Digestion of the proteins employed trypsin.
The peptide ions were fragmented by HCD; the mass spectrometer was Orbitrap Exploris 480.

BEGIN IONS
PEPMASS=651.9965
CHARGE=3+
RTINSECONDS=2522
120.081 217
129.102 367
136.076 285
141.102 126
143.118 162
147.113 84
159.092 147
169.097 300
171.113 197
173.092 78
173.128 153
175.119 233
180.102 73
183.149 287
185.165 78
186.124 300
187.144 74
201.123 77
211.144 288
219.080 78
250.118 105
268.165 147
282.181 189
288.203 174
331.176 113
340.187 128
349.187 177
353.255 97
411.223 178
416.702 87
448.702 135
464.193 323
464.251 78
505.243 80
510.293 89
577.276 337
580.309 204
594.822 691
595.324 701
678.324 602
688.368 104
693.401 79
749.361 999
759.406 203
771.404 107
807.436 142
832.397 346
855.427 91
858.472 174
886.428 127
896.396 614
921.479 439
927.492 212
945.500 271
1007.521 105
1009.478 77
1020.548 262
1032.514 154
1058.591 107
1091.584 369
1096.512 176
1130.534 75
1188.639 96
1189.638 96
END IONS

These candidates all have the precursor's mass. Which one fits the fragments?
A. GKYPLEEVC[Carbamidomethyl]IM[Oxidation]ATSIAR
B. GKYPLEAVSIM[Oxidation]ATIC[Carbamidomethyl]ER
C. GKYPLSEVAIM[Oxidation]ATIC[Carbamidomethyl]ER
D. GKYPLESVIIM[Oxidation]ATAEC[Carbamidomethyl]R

Chosen: B (GKYPLEAVSIM[Oxidation]ATIC[Carbamidomethyl]ER).

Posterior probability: 0.99
Annotated peaks: 136.076: imm Y; 143.118: int. AV-CO; 169.097: b2-NH3; 171.113: int. AV; 173.092: int. AT; 173.128: int. SI-CO; 175.119: y1; 186.124: b2; 201.123: int. SI; 219.080: int. M[Oxidation]A; 331.176: b3-H2O; 340.187: int. PLE; 349.187: b3; 411.223: int. PLEA; 416.702: y7-CH4SO++; 448.702: y7++; 464.193: y3; 464.251: b9-H2O++; 505.243: y8++; 510.293: int. PLEAV; 577.276: y4; 678.324: y5; 688.368: b6; 749.361: y6; 759.406: b7; 832.397: y7-CH4SO; 858.472: b8; 896.396: y7; 927.492: b9-H2O; 945.500: b9; 1009.478: y8; 1032.514: y9-CH4SO; 1058.591: b10; 1096.512: y9
Apparently also in the isolation window: LPAVNNIYELR (2+, m/z 651.36): 211.144: b2; 282.181: b3; 288.203: y2; 580.309: y4; 807.436: y6; 921.479: y7; 1020.548: y8; 1091.584: y9; 1188.639: y10